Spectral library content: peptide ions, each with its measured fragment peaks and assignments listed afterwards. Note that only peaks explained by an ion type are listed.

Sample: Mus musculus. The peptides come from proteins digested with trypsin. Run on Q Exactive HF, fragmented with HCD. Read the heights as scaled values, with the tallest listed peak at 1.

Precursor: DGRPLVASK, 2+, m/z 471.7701
796.429 (0.417) = b8;
778.418 (0.101) = b8-H2O;
768.434 (0.246) = a8;
709.397 (0.834) = b7;
692.372 (0.017) = b7-NH3;
681.402 (0.464) = a7;
638.360 (0.669) = b6;
621.335 (0.021) = b6-NH3;
614.385 (0.169) = y6;
610.366 (0.302) = a6;
539.292 (0.347) = b5;
522.264 (0.027) = b5-NH3;
511.296 (0.065) = a5;
468.280 (0.014) = internal PLVAS;
462.765 (0.139) = parent-H2O^2;
414.257 (0.358) = y8^2;
404.249 (0.057) = y4;
398.717 (0.014) = b8^2;
381.248 (0.019) = internal PLVA;
355.201 (0.040) = b7^2;
329.155 (0.235) = b3;
319.684 (0.031) = b6^2;
312.129 (0.047) = b3-NH3;
310.211 (0.032) = internal PLV;
307.696 (0.027) = y6^2;
305.180 (0.254) = y3;
301.160 (0.028) = a3;
287.170 (0.047) = y3-H2O;
270.147 (0.027) = b5^2;
258.143 (0.019) = internal VAS;
240.133 (0.021) = internal VAS-H2O;
234.143 (0.675) = y2;
217.117 (0.044) = y2-NH3;
216.133 (0.261) = y2-H2O;
214.129 (0.025) = internal GR;
211.143 (0.192) = internal PL;
183.148 (0.109) = internal PL-CO;
173.055 (0.032) = b2;
171.112 (0.040) = internal VA;
159.076 (0.037) = internal AS;
147.112 (0.836) = y1;
145.060 (0.017) = a2;
141.065 (0.014) = internal AS-H2O;
131.082 (0.019) = internal AS-CO;
130.086 (0.539) = y1-NH3;
129.102 (1.000) = y1-H2O
Reliability: 99%

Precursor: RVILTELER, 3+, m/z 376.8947
712.434 (0.062) = b6;
684.437 (0.039) = a6;
583.391 (0.025) = b5;
565.380 (0.378) = b5-H2O;
528.278 (0.021) = y4-H2O;
482.343 (0.033) = b4;
454.348 (0.031) = a4;
369.259 (0.025) = b3;
352.233 (0.022) = b3-NH3;
341.264 (0.054) = a3;
304.160 (0.245) = y2;
287.133 (0.070) = y2-NH3;
286.150 (0.034) = y2-H2O;
283.193 (0.071) = b5-H2O^2;
256.175 (0.104) = b2;
239.149 (0.189) = b2-NH3;
175.118 (1.000) = y1;
158.092 (0.145) = y1-NH3;
157.108 (0.056) = y1-H2O;
129.113 (0.030) = a1;
120.080 (0.127) = b2-NH3^2
Reliability: 99%

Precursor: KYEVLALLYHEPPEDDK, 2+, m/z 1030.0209
1930.940 (0.016) = y16;
1797.901 (0.014) = b15;
1767.873 (0.039) = y15;
1638.830 (0.040) = y14;
1539.762 (0.113) = y13;
1456.771 (0.017) = b12;
1426.679 (0.157) = y12;
1408.670 (0.013) = y12-H2O;
1359.725 (0.209) = b11;
1355.642 (0.112) = y11;
1341.726 (0.012) = b11-H2O;
1331.733 (0.027) = a11;
1242.557 (0.127) = y10;
1230.685 (0.073) = b10;
1202.691 (0.022) = a10;
1129.474 (0.154) = y9;
1111.457 (0.013) = y9-H2O;
1093.624 (0.064) = b9;
1021.514 (0.040) = parent-NH3^2;
1021.014 (0.029) = parent-H2O^2;
966.404 (0.115) = y8;
965.975 (0.029) = y16^2;
957.467 (0.026) = b16^2 iso1;
956.970 (0.019) = b16^2;
930.562 (0.100) = b8;
902.568 (0.017) = a8;
899.453 (0.023) = b15^2;
884.440 (0.021) = y15^2;
829.351 (0.089) = y7;
819.921 (0.012) = y14^2;
817.478 (0.133) = b7;
811.343 (0.087) = y7-H2O;
789.486 (0.035) = a7;
704.395 (0.104) = b6;
700.312 (1.000) = y6;
686.386 (0.012) = b6-H2O;
682.300 (0.096) = y6-H2O;
676.401 (0.038) = a6;
633.358 (0.102) = b5;
605.367 (0.071) = a5;
603.259 (0.115) = y5;
585.250 (0.014) = y5-H2O;
554.207 (0.079) = internal PPEDD;
543.253 (0.016) = internal LYHE;
520.274 (0.091) = b4;
506.206 (0.015) = y4;
505.263 (0.027) = internal YEVL;
502.263 (0.014) = b4-H2O;
492.280 (0.072) = a4;
457.155 (0.026) = internal PEDD;
439.180 (0.054) = internal PPED;
430.170 (0.016) = internal YHE;
421.206 (0.079) = b3;
413.237 (0.036) = internal EVLA;
403.195 (0.046) = b3-H2O;
392.180 (0.064) = internal YEV;
377.165 (0.053) = y3;
342.201 (0.023) = internal EVL;
342.127 (0.015) = internal PED;
324.153 (0.015) = internal EPP;
298.211 (0.017) = internal LAL;
293.111 (0.071) = internal YE;
292.164 (0.055) = b2;
284.195 (0.013) = internal VLA;
275.137 (0.017) = b2-NH3;
274.153 (0.024) = b2-H2O;
267.107 (0.015) = internal HE;
264.169 (0.025) = a2;
262.138 (0.090) = y2;
229.117 (0.019) = internal EV;
195.112 (0.013) = internal PP;
147.112 (0.040) = y1;
136.075 (0.035) = Imm-Y;
130.086 (0.018) = y1-NH3;
129.102 (0.239) = y1-H2O
Reliability: 99%